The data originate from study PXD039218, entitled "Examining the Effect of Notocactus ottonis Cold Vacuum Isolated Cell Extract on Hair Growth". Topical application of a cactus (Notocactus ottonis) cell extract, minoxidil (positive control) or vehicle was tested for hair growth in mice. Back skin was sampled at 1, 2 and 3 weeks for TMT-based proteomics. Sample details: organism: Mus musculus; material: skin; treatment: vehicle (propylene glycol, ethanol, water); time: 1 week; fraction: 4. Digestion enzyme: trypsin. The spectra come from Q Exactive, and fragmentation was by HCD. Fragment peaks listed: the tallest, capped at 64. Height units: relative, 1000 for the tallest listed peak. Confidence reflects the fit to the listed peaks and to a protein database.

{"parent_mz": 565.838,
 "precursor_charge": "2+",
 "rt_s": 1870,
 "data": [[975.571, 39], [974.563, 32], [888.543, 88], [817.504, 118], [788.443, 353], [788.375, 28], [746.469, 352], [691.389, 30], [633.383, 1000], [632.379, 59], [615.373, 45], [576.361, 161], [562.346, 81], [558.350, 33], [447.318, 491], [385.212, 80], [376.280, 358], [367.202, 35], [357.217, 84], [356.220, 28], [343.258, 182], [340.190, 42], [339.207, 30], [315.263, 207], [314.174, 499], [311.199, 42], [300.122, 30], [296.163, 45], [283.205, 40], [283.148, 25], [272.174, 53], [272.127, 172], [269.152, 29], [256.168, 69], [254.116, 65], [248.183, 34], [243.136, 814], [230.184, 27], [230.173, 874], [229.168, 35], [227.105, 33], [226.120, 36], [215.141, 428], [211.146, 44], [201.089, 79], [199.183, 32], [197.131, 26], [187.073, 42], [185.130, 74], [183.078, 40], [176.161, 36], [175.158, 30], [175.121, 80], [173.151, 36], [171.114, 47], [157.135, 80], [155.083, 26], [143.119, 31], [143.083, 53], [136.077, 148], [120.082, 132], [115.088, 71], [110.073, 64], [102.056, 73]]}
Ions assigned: 376.280 y1+ | 447.318 y2+ | 576.361 y3+ | 633.383 y4+ | 746.469 y5+ | 817.504 y6+ | 888.543 y7+ | 243.136 b2+ | 314.174 b3+ | 385.212 b4+ | 558.350 y3-H2O+ | 615.373 y4-H2O+ | 296.163 b3-H2O+ | 367.202 b4-H2O+ | 215.141 a2+ | 357.217 a4+ | 115.088 internal AA-CO | 143.083 internal AA | 143.119 internal LG-CO | 157.135 internal AL-CO | 171.114 internal LG | 183.078 internal EA-H2O | 185.130 internal AL | 187.073 internal GE | 201.089 internal EA | 254.116 internal EAA-H2O | 256.168 internal AAL | 272.127 internal EAA | 102.056 imm E | 230.173 tag ion
Sequence: LEAALGEAK[TMT6plex] (99%)
PTMs: a TMT 6/10/11-plex tag on K9 | Formula: C47[13C]4H88N11[15N]O16 | Theoretical neutral mass: 1129.6546 Da | Backbone bonds with an ion: 7 of 8 | Neutral mass: 1129.661 Da